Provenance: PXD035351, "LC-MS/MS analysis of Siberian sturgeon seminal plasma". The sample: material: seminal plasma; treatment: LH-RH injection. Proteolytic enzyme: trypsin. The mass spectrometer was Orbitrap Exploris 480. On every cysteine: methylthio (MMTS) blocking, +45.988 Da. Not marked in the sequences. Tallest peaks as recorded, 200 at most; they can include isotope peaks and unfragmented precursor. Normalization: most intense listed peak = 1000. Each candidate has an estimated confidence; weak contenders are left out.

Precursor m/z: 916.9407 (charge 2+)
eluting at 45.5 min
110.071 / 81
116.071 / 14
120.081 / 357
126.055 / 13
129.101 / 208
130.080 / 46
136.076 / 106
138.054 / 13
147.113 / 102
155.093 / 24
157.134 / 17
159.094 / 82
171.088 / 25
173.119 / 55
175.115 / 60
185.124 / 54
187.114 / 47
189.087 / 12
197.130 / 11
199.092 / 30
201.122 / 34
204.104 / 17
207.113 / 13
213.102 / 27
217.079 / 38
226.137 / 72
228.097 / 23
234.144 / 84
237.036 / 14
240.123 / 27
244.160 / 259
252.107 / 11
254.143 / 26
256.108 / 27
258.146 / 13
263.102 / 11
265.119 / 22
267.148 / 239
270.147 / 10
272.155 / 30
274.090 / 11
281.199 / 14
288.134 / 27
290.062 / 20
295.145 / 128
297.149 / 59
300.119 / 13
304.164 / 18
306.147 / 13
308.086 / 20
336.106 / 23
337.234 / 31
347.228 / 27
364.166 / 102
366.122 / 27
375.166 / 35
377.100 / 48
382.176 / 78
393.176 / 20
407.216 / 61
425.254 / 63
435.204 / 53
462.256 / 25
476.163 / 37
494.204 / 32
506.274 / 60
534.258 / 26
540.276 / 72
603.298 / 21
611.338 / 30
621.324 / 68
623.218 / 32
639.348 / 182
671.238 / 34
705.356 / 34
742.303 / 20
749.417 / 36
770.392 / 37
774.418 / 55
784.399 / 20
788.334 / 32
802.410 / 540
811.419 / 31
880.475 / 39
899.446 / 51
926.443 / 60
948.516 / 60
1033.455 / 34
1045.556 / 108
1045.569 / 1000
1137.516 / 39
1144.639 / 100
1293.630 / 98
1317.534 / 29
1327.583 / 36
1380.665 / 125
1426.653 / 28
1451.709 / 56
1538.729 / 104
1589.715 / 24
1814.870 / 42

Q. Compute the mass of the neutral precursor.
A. With 1.00728 as the proton mass, (m/z − 1.00728) × 2 = 1831.867 Da.

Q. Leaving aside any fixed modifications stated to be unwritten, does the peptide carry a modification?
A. Nope.

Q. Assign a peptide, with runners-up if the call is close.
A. FFSASCVPGAAKDVYPK, probability 0.99

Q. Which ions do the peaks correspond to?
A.
mz,ion
120.081,immonium F
129.101,y1-H2O
136.076,immonium Y
147.113,y1
197.130,internal VP
237.036,internal SC
267.148,a2
288.134,internal FSA-H2O
295.145,b2
306.147,internal FSA
336.106,internal SCV
364.166,b3-H2O
382.176,b3
393.176,internal FSAS
425.254,internal PGAAK
435.204,b4-H2O
540.276,internal PGAAKD
621.324,y5
671.238,b6-H2O
749.417,y6
948.516,y9
1045.569,y10
1144.639,y11
1293.630,y12
1327.583,b13
1380.665,y13
1426.653,b14
1451.709,y14
1538.729,y15
1589.715,b15

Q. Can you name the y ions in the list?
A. y1, y5, y6, y9, y10, y11, y12, y13, y14 and y15.

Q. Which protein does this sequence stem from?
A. Transferrin-like domain-containing protein (EOD39_7237, A0A662YXR3, Acipenser ruthenus), residues 169 to 185 (not unique: other genes encoding it, 4).